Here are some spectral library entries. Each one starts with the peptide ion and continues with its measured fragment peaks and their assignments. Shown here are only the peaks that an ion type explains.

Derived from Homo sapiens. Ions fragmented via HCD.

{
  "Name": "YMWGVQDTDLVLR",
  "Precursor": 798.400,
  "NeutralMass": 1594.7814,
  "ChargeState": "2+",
  "mass_to_charge": [1115.599,959.513,159.091,1301.677,267.116,831.457,651.345,716.429,500.354,175.119,244.109,1058.583,538.211,295.110,288.201,615.385,942.494,789.396],
  "I": [10000,7563,7495,5674,4724,3735,3208,2839,2678,2632,2505,2485,2250,1989,1403,1278,1261,623],
  "ann": ["y10","y8","W immonium","y11","a2","y7","y11²⁺","y6","y4","y1","WG internal","y9","b4","b2","y2","y5","y8-NH3","p-H2O²⁺"]
}
Confidence in the match: 99%

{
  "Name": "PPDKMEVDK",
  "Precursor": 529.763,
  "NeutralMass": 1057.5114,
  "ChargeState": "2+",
  "mass_to_charge": [481.239,961.470,129.103,147.113,912.415,700.333,262.141,130.087,864.417,749.386,361.210,698.320,520.764,472.228,456.712,621.296,797.386,310.140,438.238,603.280,490.252,943.458,551.271],
  "I": [10000,7951,4947,3873,3382,2971,2632,2469,2297,1953,1585,1520,1390,1266,1216,1183,1157,1150,906,863,539,510,423],
  "ann": ["y8²⁺","y8","y1-H2O","y1","b8","PDKMEV internal","y2","y1-NH3","y7","y6","y3","b6","p-H2O²⁺","y8-H2O²⁺","b8²⁺","y5","b7","b3","b4","y5-H2O","y4","y8-H2O","b5-H2O"]
}
Confidence in the match: 99%